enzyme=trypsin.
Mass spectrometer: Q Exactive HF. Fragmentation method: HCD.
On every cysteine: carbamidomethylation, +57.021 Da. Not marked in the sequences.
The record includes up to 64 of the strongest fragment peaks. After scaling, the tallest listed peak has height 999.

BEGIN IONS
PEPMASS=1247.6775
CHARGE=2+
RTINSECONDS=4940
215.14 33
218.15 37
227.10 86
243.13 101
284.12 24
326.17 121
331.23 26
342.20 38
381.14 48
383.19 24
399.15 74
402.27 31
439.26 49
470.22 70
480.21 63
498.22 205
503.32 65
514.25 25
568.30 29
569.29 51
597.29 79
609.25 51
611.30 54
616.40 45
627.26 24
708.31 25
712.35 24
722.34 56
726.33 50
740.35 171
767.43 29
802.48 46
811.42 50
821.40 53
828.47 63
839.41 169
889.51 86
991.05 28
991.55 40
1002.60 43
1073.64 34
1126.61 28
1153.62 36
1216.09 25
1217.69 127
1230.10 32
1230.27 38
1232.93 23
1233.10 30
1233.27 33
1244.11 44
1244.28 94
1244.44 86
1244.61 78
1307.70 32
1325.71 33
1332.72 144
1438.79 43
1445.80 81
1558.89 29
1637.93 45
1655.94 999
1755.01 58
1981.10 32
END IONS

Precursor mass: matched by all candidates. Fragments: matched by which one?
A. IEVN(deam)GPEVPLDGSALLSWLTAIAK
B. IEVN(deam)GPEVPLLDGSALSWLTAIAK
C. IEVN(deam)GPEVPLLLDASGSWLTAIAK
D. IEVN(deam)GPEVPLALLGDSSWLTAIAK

The peptide is IEVN(deam)GPEVPLLDGSALSWLTAIAK (B). Per candidate, the matched b and y ions number 22 for A, 25 for B, 22 for C and 21 for D.

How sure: 0.95
Assigned peaks:
  215.14 a2
  218.15 y2
  227.10 int PE
  243.13 b2
  284.12 int GPE
  326.17 int PEV
  331.23 y3
  342.20 b3
  383.19 int GPEV
  399.15 int N(deam)GPE
  402.27 y4
  439.26 int EVPL
  503.32 y5
  514.25 b5
  611.30 b6
  616.40 y6
  712.35 a7
  722.34 b7-H2O
  740.35 b7
  802.48 y7
  811.42 a8
  821.40 b8-H2O
  828.47 y16 2+
  839.41 b8
  889.51 y8
  991.05 y19 2+
  991.55 y19 2+ iso1
  1002.60 y9
  1073.64 y10
  1126.61 y22 2+
  1217.69 y12
  1332.72 y13
  1445.80 y14
  1558.89 y15
  1637.93 y16-H2O
  1655.94 y16
  1755.01 y17
  1981.10 y19